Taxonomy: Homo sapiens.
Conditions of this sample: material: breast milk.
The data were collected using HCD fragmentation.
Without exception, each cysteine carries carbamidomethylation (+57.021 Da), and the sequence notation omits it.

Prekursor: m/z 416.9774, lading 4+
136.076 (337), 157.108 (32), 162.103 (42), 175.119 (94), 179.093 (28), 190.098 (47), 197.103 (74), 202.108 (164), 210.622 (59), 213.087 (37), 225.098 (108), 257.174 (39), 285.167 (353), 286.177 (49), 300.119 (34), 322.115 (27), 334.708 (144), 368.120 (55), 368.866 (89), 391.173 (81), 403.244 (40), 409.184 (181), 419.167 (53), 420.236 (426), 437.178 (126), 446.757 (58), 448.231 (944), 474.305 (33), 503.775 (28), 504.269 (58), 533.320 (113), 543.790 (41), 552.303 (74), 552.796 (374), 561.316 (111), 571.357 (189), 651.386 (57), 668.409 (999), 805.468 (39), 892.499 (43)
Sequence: RQYLPN[+0.9840]SHPPTVVR (99%)
Molecular formula: C74H117N23O21 | Monoisotopic mass: 1663.8794 Da | Protein match: Kappa-casein (CSN3, P07498) | Measured neutral mass: 1663.880 Da | Order taken from the database: R1-Q2, T11-V13
Peak identities:
136.076 (337) imm(Y), 157.108 (32) y1-18, 162.103 (42) ?, 175.119 (94) y1, 179.093 (28) ?, 190.098 (47) ?, 197.103 (74) internal SH-28, 202.108 (164) ?, 210.622 (59) ?, 213.087 (37) internal PN[+0.9840], 225.098 (108) internal SH, 257.174 (39) a2, 285.167 (353) b2, 286.177 (49) ?, 300.119 (34) internal PN[+0.9840]S, 322.115 (27) ?, 334.708 (144) y6^2, 368.120 (55) ?, 368.866 (89) y10^3, 391.173 (81) ?, 403.244 (40) ?, 409.184 (181) ?, 419.167 (53) ?, 420.236 (426) a3, 437.178 (126) internal PN[+0.9840]SH, 446.757 (58) y8^2, 448.231 (944) b3, 474.305 (33) y4, 503.775 (28) ?, 504.269 (58) y9^2, 533.320 (113) a4, 543.790 (41) y10-18^2, 552.303 (74) ?, 552.796 (374) y10^2, 561.316 (111) b4, 571.357 (189) y5, 651.386 (57) y6-17, 668.409 (999) y6, 805.468 (39) y7, 892.499 (43) y8